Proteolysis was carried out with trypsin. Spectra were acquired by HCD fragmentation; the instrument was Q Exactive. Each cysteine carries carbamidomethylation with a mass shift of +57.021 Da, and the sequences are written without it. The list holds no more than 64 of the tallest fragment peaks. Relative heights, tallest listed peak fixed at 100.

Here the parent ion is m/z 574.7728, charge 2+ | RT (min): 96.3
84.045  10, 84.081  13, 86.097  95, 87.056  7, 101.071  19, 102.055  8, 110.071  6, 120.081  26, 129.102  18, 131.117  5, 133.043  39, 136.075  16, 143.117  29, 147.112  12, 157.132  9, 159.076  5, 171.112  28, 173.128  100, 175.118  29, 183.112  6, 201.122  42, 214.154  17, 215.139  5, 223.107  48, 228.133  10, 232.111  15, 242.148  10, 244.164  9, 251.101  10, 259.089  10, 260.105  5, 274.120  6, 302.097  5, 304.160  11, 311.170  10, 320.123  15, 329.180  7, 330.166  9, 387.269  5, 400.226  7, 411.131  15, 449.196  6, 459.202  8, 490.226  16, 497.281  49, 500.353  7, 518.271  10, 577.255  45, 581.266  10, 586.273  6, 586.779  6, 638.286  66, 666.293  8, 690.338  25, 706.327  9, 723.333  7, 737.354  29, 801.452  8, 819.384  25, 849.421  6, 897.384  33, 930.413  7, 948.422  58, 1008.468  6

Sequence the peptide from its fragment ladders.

Neutral precursor mass: 1147.531 Da, from m/z 574.7728 at charge 2+.

y series, C-terminal residue first, counted from water plus a proton (19.018):
y1 175.118: +156.100 = R
y2 304.160: +129.042 = E
y ion 490.226: +186.066 = possibly W, or A + D, or E + G (order not shown)
y ion 577.255: +87.029 = S
y ion 690.338: +113.083 = L/I
y ion 819.384: +129.046 = E
y ion 948.422: +129.038 = E
Between the last y ion and the whole peptide (MH+): 200.12 = possibly L/I + S, or T + V (order not shown)

b series read N-terminus first; origin at a proton (1.007):
b2 201.122: +200.115 = possibly L/I + S, or T + V (order not shown)
b3 330.166: +129.044 = E
b4 459.202: +129.036 = E

Reading, N- to C-terminus: [gap 200.115]EELS[gap 186.066]ER (unresolved stretches are given as masses). Each L may be isoleucine.

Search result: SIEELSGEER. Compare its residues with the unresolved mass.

SI weighs 200.116, for the gap of 200.115.
GE weighs 186.064, for the gap of 186.066.
Total: 1147.536 Da calculated, 1147.531 Da from the precursor.

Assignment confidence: 0.99
Peaks accounted for: 84.05 -> immonium E-18; 86.10 -> immonium L/I; 102.06 -> immonium E; 173.13 -> a2; 175.12 -> y1; 183.11 -> b2-18; 201.12 -> b2; 304.16 -> y2; 330.17 -> b3; 459.20 -> b4; 490.23 -> y4; 577.26 -> y5; 690.34 -> y6; 819.38 -> y7; 930.41 -> y8-18; 948.42 -> y8
Likely also present: SYCVGGYGER/2 at m/z 574.24, with 251.10 -> b2; 411.13 -> b3; 581.27 -> y5; 638.29 -> y6; 737.35 -> y7; 897.38 -> y8